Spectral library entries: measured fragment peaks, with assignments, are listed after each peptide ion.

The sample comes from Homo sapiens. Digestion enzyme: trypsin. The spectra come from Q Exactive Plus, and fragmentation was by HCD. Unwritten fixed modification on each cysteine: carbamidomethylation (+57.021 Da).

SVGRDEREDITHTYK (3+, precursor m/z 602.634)
110.072 -- 100 immonium H
129.102 -- 52 y1-H2O+
130.086 -- 24 y1-NH3+
136.076 -- 27 immonium Y
147.113 -- 39 y1+
159.113 -- 22 a2+
175.119 -- 9
187.108 -- 6 b2+
235.119 -- 21
237.123 -- 7
288.203 -- 44
292.165 -- 8 y2-H2O+
310.176 -- 33 y2+
313.186 -- 6
331.666 -- 8
411.224 -- 14 y3+
443.271 -- 7
456.562 -- 8
465.892 -- 20
482.728 -- 6
484.239 -- 14
484.901 -- 12
490.242 -- 11
491.730 -- 9
493.571 -- 38
499.574 -- 25
500.286 -- 7
515.257 -- 72 b5+
522.739 -- 33 b9++
525.266 -- 9
538.595 -- 16
544.592 -- 9
553.928 -- 11
572.755 -- 10
587.955 -- 6
590.625 -- 8
596.627 -- 58 p-H2O+++
614.324 -- 6
620.799 -- 8 b11-H2O++
629.803 -- 20 b11++
637.313 -- 17 y10-H2O++
644.312 -- 11
646.317 -- 45 y10++
662.325 -- 6
676.317 -- 10
684.336 -- 19
689.328 -- 8 b12-H2O++
698.333 -- 35 b12++
726.845 -- 37
731.438 -- 7
732.431 -- 6
734.861 -- 6
739.851 -- 22 b13-H2O++
748.858 -- 19 b13++
762.414 -- 8 y6+
774.352 -- 10
801.876 -- 11 y13-NH3++
816.393 -- 12
830.387 -- 17 b14++
834.885 -- 9
839.399 -- 10
960.416 -- 9
1144.506 -- 17
1356.582 -- 7
P(correct): 0.99

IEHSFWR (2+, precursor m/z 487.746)
102.055 -- 17 immonium E
110.072 -- 100 immonium H
112.088 -- 6 immonium R-NH3
115.087 -- 6
116.071 -- 6
120.081 -- 26 immonium F
126.055 -- 8
129.102 -- 13
130.087 -- 6
136.076 -- 75
147.113 -- 11
157.133 -- 8
158.092 -- 11 y1-NH3+
159.077 -- 7
159.092 -- 9 immonium W
171.076 -- 9
175.119 -- 59 y1+
185.128 -- 9
189.086 -- 7
197.128 -- 8
199.071 -- 13
201.087 -- 11
207.113 -- 7
215.139 -- 46 a2+
217.082 -- 6
221.104 -- 7
225.099 -- 12 internal HS
229.130 -- 6
243.133 -- 13 b2+
246.157 -- 9
249.098 -- 14 internal EH-H2O
249.160 -- 5
253.165 -- 17
267.108 -- 11 internal EH
270.107 -- 11
274.187 -- 9
288.118 -- 13
344.171 -- 8 y2-NH3+
357.676 -- 41 y5-H2O++
361.197 -- 11 y2+
366.682 -- 90 y5++
380.193 -- 13 b3+
402.248 -- 5
409.219 -- 26
413.192 -- 14
416.263 -- 6
422.198 -- 28 y6-H2O++
431.202 -- 12 y6++
508.267 -- 26 y3+
522.302 -- 24
523.307 -- 27
595.298 -- 95 y4+
603.344 -- 6
605.288 -- 6
618.319 -- 13
685.371 -- 8
686.369 -- 17
704.409 -- 21
714.348 -- 6 y5-H2O+
731.405 -- 9
732.355 -- 62 y5+
757.406 -- 17
861.396 -- 24 y6+
862.418 -- 5
P(correct): 0.99

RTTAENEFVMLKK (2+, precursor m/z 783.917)
104.053 -- 13 immonium M
110.071 -- 2
120.081 -- 19 immonium F
129.102 -- 100 y1-H2O+
130.086 -- 7 y1-NH3+
131.060 -- 2
136.076 -- 2
140.514 -- 1
143.625 -- 2
147.112 -- 14 y1+
157.108 -- 2
175.119 -- 5
242.185 -- 16 internal LK
246.179 -- 2
254.160 -- 10
257.196 -- 5 y2-H2O+
275.207 -- 27 y2+
341.219 -- 3
373.215 -- 2
374.205 -- 2
388.292 -- 8 y3+
401.688 -- 6 b7++
437.170 -- 1
448.254 -- 11
461.229 -- 2
474.256 -- 6
475.216 -- 11
475.725 -- 2
476.266 -- 1
492.156 -- 2
510.169 -- 5
516.249 -- 2
519.331 -- 7 y4+
520.151 -- 8
524.755 -- 12 b9++
538.162 -- 6
559.281 -- 7 b5+
618.393 -- 1 y5+
673.327 -- 2 b6+
719.871 -- 7
725.378 -- 9
726.354 -- 3
734.380 -- 34
743.387 -- 15
743.880 -- 2
774.369 -- 2 a7+
774.920 -- 8
775.408 -- 11 p-NH3++
775.900 -- 2
802.367 -- 18 b7+
820.973 -- 2
921.437 -- 2 a8+
949.436 -- 21 b8+
993.510 -- 5
1020.510 -- 13 a9+
1048.500 -- 33 b9+
1151.551 -- 10 a10+
1179.544 -- 45 b10+
1248.590 -- 2
1264.630 -- 26 a11+
1292.627 -- 40 b11+
1309.657 -- 2
1311.602 -- 2
1420.715 -- 9 b12+
P(correct): 0.99

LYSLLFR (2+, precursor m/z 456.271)
110.072 -- 4
119.049 -- 3
120.081 -- 7 immonium F
129.102 -- 1
132.102 -- 9
136.076 -- 89 immonium Y
158.092 -- 4 y1-NH3+
173.128 -- 4 internal SL-CO
175.119 -- 13 y1+
177.102 -- 1
199.181 -- 3
201.123 -- 9 internal SL
229.118 -- 1
233.165 -- 3 internal LF-CO
244.092 -- 3
249.133 -- 2
249.160 -- 53 a2+
251.102 -- 1 internal YS
253.092 -- 1
261.159 -- 1 internal LF
269.187 -- 1
277.154 -- 8 b2+
305.160 -- 10 y2-NH3+
314.207 -- 3 internal SLL
322.187 -- 7 y2+
346.175 -- 6 b3-H2O+
357.176 -- 1
364.184 -- 3 b3+
366.177 -- 6
379.729 -- 1
418.246 -- 5 y3-NH3+
435.272 -- 14 y3+
479.259 -- 1
480.260 -- 5
548.355 -- 9 y4+
593.345 -- 1
617.378 -- 3 y5-H2O+
618.357 -- 1 y5-NH3+
635.387 -- 100 y5+
645.373 -- 1
666.332 -- 1
682.402 -- 1
708.378 -- 2
780.438 -- 9 y6-H2O+
798.307 -- 1
798.450 -- 27 y6+
P(correct): 0.99